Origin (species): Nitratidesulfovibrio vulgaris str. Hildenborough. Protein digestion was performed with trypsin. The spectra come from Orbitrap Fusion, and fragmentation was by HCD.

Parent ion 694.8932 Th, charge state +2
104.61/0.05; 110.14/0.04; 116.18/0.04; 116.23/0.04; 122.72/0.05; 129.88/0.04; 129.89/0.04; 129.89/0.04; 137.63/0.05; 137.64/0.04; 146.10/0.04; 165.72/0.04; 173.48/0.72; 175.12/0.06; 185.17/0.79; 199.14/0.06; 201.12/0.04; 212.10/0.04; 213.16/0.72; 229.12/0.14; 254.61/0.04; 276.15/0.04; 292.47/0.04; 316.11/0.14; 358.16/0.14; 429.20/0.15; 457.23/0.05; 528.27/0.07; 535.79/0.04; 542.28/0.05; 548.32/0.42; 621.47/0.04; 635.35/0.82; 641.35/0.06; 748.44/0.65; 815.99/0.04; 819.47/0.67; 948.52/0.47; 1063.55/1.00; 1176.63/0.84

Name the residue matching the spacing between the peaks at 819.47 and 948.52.
gap=129.05; residue=glutamate (E); residue mass=129.04

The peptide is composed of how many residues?
A total of 12 residues.

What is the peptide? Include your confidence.
LVIDEALSPIYR
Probability correct: 99%

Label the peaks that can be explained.
1063.55 y9 | 1176.63 y10 | 635.35 y5 | 185.17 a2 | 213.16 b2 | 819.47 y7 | 748.44 y6 | 948.52 y8 | 548.32 y4 | 429.20 internal IDEA | 229.12 internal ID | 316.11 internal DEA | 358.16 internal IDE | 175.12 y1 | 641.35 b6 | 457.23 internal VIDE | 201.12 internal LS

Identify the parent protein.
Probable glycine dehydrogenase (decarboxylating) subunit 1 (gcvPA, Q72C59), residues 153 to 164.